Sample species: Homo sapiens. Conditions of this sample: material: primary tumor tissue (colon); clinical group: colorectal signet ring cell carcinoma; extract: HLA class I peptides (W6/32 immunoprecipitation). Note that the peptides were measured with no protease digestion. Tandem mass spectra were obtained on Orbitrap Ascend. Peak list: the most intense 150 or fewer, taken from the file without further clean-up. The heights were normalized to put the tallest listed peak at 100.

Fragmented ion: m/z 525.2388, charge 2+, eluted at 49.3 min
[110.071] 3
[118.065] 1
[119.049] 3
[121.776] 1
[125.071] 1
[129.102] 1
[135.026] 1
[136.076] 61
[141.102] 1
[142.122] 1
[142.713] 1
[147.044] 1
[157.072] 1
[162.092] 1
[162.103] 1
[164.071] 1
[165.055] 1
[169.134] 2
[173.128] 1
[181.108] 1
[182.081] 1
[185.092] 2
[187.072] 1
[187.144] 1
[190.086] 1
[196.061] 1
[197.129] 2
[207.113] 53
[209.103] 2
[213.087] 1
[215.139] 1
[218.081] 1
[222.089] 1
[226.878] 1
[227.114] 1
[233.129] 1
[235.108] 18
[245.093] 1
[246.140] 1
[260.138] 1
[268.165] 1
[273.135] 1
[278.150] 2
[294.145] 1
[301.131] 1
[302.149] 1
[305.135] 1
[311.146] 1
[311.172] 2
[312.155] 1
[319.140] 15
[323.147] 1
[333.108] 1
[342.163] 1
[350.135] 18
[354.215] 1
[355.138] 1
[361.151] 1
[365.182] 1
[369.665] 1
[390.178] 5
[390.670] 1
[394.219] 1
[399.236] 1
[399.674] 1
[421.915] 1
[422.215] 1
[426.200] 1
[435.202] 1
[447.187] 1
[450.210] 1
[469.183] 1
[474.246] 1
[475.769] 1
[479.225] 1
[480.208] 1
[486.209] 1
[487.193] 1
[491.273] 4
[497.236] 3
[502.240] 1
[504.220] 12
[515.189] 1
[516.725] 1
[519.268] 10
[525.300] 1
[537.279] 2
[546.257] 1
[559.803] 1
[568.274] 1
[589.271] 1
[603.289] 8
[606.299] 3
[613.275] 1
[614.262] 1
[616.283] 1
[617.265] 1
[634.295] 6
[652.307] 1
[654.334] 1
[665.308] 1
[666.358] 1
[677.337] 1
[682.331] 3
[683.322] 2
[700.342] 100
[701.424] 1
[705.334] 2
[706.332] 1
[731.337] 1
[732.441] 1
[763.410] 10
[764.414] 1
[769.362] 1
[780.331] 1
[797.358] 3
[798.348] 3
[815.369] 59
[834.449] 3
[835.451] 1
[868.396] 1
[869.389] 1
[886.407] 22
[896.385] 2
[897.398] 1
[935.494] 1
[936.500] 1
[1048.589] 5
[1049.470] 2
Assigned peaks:
182.081	y1 +Y
319.140	y2 +H
390.178	y3 +A
504.220	y4 +N
603.289	y5 +V
302.149	y5^2
700.342	y6 +P
815.369	y7 +D
886.407	y8 +A
235.108	b2 +YA
350.135	b3 +D
447.187	b4 +P
546.257	b5 +V
731.337	b7 +NA
868.396	b8 +H
164.071	y1-18
301.131	y2-18
486.209	y4-18
487.193	y4-17
683.322	y6-17
342.163	y6-17^2
797.358	y7-18
798.348	y7-17
399.674	y7-17^2
207.113	a2
516.725	p-17^2
1049.470	p
169.134	int PV-28
181.108	int AH-28
185.092	int DP-28
187.072	int AD
197.129	int PV
209.103	int AH
213.087	int DP
311.172	int PVN
312.155	int DPV
323.147	int NAH
422.215	int VNAH
426.200	int DPVN
519.268	int PVNAH
110.071	imm. H
136.076	imm. Y
Top hit: YADPVNAHY (almost certain)
Calculated mass: 1048.4614 Da | Bonds covered: 8 of 8 | Precursor neutral mass: 1048.463 Da | Order not shown by the fragments: none